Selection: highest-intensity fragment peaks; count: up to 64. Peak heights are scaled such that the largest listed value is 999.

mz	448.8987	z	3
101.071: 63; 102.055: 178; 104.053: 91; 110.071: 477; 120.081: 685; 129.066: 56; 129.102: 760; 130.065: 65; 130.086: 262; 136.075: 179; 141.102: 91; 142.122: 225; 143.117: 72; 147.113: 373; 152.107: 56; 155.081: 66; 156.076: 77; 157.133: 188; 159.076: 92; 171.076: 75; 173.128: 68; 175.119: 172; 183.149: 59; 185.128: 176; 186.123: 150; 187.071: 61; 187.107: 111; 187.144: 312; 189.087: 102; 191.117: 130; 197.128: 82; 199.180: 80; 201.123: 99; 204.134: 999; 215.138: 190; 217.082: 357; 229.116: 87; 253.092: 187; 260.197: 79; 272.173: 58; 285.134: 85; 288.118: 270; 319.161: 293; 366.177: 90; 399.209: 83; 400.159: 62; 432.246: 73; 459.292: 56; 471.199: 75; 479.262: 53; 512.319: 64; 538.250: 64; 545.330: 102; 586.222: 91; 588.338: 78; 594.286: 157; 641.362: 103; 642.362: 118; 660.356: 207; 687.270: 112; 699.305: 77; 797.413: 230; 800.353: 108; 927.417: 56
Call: ITDAFHDLIDGK
Confidence in the match: high, 99%
Formula: C60H93N15O20 | Calculated mass: 1343.6721 Da | Explained intensity: 68% | Backbone bonds with an ion: 8 of 11 | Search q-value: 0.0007 | Observed mass: 1343.674 Da | Stretches of unproven order: I1-T2, D3-F5
Ions assigned:
101.071: 63 "?"; 102.055: 178 "?"; 104.053: 91 "?"; 110.071: 477 "immonium H"; 120.081: 685 "immonium F"; 129.066: 56 "?"; 129.102: 760 "y1-H2O"; 130.065: 65 "?"; 130.086: 262 "y1-NH3"; 136.075: 179 "?"; 141.102: 91 "?"; 142.122: 225 "?"; 143.117: 72 "?"; 147.113: 373 "y1"; 152.107: 56 "?"; 155.081: 66 "?"; 156.076: 77 "?"; 157.133: 188 "?"; 159.076: 92 "int. DA-CO"; 171.076: 75 "?"; 173.128: 68 "?"; 175.119: 172 "?"; 183.149: 59 "?"; 185.128: 176 "?"; 186.123: 150 "y2-H2O"; 187.071: 61 "int. DA"; 187.107: 111 "y2-NH3"; 187.144: 312 "a2"; 189.087: 102 "int. TD-CO"; 191.117: 130 "?"; 197.128: 82 "b2-H2O"; 199.180: 80 "?"; 201.123: 99 "int. DL-CO"; 204.134: 999 "y2"; 215.138: 190 "b2"; 217.082: 357 "int. TD"; 229.116: 87 "int. DL"; 253.092: 187 "int. HD"; 260.197: 79 "?"; 272.173: 58 "?"; 285.134: 85 "int. FH"; 288.118: 270 "int. TDA"; 319.161: 293 "y3"; 366.177: 90 "int. HDL"; 399.209: 83 "y7(2+)"; 400.159: 62 "int. FHD"; 432.246: 73 "y4"; 459.292: 56 "?"; 471.199: 75 "int. DAFH"; 479.262: 53 "int. HDLI"; 512.319: 64 "?"; 538.250: 64 "?"; 545.330: 102 "y5"; 586.222: 91 "?"; 588.338: 78 "?"; 594.286: 157 "?"; 641.362: 103 "?"; 642.362: 118 "?"; 660.356: 207 "y6"; 687.270: 112 "?"; 699.305: 77 "?"; 797.413: 230 "y7"; 800.353: 108 "b7"; 927.417: 56 "?"

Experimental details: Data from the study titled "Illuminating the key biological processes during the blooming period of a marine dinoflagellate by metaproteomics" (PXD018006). The biological material was derived from Prorocentrum donghaiense. The sample: material: cells (field phytoplankton); setting: coastal sea, dinoflagellate bloom area; extract: tryptic peptides, high-pH reversed-phase fraction. Digest: trypsin. Spectra were recorded on Q Exactive HF using HCD fragmentation.